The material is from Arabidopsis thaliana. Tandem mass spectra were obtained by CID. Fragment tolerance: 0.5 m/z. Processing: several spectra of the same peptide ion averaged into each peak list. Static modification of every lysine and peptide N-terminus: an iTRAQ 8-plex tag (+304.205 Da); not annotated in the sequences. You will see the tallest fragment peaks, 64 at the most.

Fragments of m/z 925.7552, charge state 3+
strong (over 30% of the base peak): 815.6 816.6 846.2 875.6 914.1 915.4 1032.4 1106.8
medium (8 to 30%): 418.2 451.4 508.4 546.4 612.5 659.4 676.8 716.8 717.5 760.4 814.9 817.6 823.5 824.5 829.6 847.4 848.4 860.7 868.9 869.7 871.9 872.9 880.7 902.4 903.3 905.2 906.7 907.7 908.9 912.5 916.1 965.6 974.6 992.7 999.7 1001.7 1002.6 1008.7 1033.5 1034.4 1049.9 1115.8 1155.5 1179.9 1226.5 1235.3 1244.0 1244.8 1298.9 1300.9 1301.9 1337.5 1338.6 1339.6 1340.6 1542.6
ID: M[+15.9949]VYDYYASGAEDQW[+15.9949]TLQENR (90%)
Calculated mass: 2774.2437 Da | Explained intensity: 22% | Backbone bonds with an ion: 10 of 19 | Residues the ladder does not order: M1-D4, S8-Q13, N19-R20
What each peak is:
  418.2 y3
  546.4 y4
  659.4 y5
  760.4 y6
  829.6 b4
  907.7 b13 2+
  992.7 b5
  999.7 b14-H2O 2+
  1008.7 b14 2+
  1106.8 b16-H2O 2+
  1115.8 b16 2+
  1155.5 b6
  1179.9 b17 2+
  1226.5 b7
  1235.3 b18-H2O 2+
  1244.0 b18 2+